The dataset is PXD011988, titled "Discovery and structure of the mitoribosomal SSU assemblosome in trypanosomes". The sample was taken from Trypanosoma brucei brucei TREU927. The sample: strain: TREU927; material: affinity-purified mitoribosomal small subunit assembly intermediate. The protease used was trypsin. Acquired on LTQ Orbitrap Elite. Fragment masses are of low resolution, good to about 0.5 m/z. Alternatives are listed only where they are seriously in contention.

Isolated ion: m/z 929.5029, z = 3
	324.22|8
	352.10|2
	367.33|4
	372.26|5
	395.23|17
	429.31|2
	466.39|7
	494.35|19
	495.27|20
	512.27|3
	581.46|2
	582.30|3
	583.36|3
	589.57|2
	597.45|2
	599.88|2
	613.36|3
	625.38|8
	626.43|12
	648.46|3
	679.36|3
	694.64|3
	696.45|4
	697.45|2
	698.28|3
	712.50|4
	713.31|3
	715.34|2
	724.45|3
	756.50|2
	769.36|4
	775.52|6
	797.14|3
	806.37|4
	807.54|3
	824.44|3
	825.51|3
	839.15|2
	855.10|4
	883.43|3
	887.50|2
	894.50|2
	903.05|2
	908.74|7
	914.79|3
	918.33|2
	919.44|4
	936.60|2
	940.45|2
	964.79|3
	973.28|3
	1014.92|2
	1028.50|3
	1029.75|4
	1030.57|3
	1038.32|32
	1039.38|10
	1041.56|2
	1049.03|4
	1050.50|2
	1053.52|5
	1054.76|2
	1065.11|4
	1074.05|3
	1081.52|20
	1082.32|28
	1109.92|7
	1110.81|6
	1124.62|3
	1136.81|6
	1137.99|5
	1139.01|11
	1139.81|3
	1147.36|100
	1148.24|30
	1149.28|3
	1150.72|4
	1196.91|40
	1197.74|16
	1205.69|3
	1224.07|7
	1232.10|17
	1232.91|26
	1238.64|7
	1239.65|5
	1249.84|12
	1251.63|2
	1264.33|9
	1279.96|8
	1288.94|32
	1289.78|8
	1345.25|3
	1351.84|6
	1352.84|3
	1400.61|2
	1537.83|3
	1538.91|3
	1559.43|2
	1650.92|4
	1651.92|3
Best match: PLLAVMSPVDILWLEALTQNSPHNK (very high)
Modifications: none
Elemental formula: C127H204N32O36S
Error: +1.1 ppm
Share of listed intensity explained: 52%
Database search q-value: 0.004
Protein match: Uncharacterized protein (Tb09.211.2430, Q38DR3)
Position in protein: 204-228
Taxon: Trypanosoma brucei
Neutral mass: 2785.487 Da
Annotation: 324.22 = b3, 395.23 = b4, 494.35 = b5, 495.27 = y4, 582.30 = y5, 625.38 = b6 or b12^2, 679.36 = y6-NH3, 696.45 = y6, 697.45 = y6 13C, 712.50 = b7, 769.36 = y13^2, 806.37 = y7-H2O, 824.44 = y7, 1038.32 = y18^2, 1081.52 = y19^2, 1147.36 = y20^2, 1196.91 = y21^2, 1232.10 = y22^2, 1238.64 = y11, 1239.65 = y11 13C, 1249.84 = b12, 1288.94 = y23^2, 1345.25 = y24^2, 1351.84 = y12, 1352.84 = y12 13C, 1537.83 = y13, 1538.91 = y13 13C, 1650.92 = y14, 1651.92 = y14 13C